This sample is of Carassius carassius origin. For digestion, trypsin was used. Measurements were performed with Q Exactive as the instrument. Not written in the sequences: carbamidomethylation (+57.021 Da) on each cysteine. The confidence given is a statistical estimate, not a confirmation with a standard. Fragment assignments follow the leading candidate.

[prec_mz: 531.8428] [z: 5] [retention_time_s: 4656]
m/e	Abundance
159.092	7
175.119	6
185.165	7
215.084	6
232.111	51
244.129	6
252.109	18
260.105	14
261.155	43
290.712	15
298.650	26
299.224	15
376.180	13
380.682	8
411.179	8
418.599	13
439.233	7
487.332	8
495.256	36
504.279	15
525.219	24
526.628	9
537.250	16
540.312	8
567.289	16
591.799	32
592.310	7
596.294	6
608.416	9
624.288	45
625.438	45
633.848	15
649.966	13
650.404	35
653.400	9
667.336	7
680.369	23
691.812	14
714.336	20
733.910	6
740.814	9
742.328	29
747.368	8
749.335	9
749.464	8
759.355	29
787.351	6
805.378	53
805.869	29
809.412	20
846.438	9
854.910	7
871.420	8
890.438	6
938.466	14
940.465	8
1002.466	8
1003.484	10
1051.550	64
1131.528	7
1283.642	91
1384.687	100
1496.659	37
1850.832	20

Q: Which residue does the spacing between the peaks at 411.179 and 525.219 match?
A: The residue mass of asparagine (N) is 114.043, which matches the gap of 114.040.

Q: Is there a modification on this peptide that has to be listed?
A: No reportable modification.

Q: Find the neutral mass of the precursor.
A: Mass (neutral) 2654.178 Da, computed as (m/z − 1.00728) × 5.

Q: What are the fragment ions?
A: [(261.155, "y2"), (376.180, "y3"), (504.279, "y4"), (667.336, "y5"), (871.420, "y7"), (1002.466, "y8"), (1131.528, "y9"), (691.812, "y11++"), (1496.659, "y12"), (805.378, "y13++"), (537.250, "y13+++"), (854.910, "y14++"), (411.179, "b3"), (525.219, "b4"), (624.288, "b5"), (787.351, "b6"), (244.129, "y2-NH3"), (1850.832, "y15-H2O"), (596.294, "a5"), (759.355, "a6"), (439.233, "int(FYK)"), (159.092, "imm(W)")]

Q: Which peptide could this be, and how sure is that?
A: SWHNVYCVINNHEMGFYKDNK 0.99

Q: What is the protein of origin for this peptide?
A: Spectrin beta chain (LOC113055388, A0A6P6L1Q3, Carassius auratus), residues 2203 to 2223.

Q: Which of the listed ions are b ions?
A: b3, b4, b5 and b6.